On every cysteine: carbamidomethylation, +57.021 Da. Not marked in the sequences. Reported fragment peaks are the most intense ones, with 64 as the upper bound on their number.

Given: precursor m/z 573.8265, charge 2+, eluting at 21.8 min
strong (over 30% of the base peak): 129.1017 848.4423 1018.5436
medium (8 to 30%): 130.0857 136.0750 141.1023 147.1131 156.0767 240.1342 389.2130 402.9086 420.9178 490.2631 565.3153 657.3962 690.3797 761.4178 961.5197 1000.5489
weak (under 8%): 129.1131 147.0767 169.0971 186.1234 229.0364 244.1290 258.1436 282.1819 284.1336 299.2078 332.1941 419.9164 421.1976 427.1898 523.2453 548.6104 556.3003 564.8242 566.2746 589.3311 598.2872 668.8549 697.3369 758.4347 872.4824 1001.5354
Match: KGLSATVTGGQK
Est. probability: 99%
Chemical formula: C48H87N15O17
Mass error: -1.7 ppm
Matched intensity: 72%
Bonds covered: 11 of 11
Order not fixed by the main ion series: none
Fragment annotation:
* 147.1131 = y1
* 332.1941 = y3
* 389.2130 = y4
* 490.2631 = y5
* 589.3311 = y6
* 690.3797 = y7
* 761.4178 = y8
* 848.4423 = y9
* 961.5197 = y10
* 1018.5436 = y11
* 186.1234 = b2
* 299.2078 = b3
* 657.3962 = b7
* 758.4347 = b8
* 872.4824 = b10
* 1000.5489 = b11
* 129.1017 = y1-H2O
* 130.0857 = y1-NH3
* 258.1436 = y2-NH3
* 1001.5354 = y11-NH3
* 169.0971 = b2-NH3
* 282.1819 = b3-NH3
* 564.8242 = p-H2O^2
* 565.3153 = p-NH3^2

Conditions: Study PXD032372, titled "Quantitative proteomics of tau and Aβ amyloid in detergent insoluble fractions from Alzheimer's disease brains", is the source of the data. The sample was sourced from Homo sapiens. Recorded for this sample: material: frontal cortex; clinical group: Alzheimer's disease. The peptides result from digestion with Lys-N. Instrument and fragmentation method: Orbitrap Eclipse, HCD.